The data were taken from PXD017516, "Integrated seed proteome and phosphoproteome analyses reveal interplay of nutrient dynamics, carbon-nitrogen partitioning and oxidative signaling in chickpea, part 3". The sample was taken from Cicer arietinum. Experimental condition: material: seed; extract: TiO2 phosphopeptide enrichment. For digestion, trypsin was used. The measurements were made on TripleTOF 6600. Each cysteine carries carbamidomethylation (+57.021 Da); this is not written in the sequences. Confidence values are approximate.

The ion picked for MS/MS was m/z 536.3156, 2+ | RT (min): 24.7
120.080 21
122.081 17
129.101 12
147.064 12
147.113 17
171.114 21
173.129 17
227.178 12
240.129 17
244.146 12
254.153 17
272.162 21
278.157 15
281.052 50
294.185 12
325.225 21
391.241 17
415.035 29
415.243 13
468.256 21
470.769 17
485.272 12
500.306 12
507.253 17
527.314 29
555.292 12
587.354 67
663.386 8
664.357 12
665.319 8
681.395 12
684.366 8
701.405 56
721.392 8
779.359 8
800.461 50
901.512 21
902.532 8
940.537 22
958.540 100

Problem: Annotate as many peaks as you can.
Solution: y1-H2O at 129.10 | y1 at 147.11 | b2 at 171.11 | b3-H2O at 254.15 | b3 at 272.16 | y2 at 278.16 | y5++ at 294.19 | y3 at 391.24 | y9-H2O++ at 470.77 | b5 at 485.27 | p-H2O++ at 527.31 | y5 at 587.35 | b7-H2O at 663.39 | b7-NH3 at 664.36 | b7 at 681.40 | y6-NH3 at 684.37 | y6 at 701.41 | y7 at 800.46 | y8 at 901.51 | y9-H2O at 940.54 | y9 at 958.54

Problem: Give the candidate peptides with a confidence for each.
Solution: IGTVNPVIMK (high)

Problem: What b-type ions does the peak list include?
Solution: b2, b3, b5 and b7.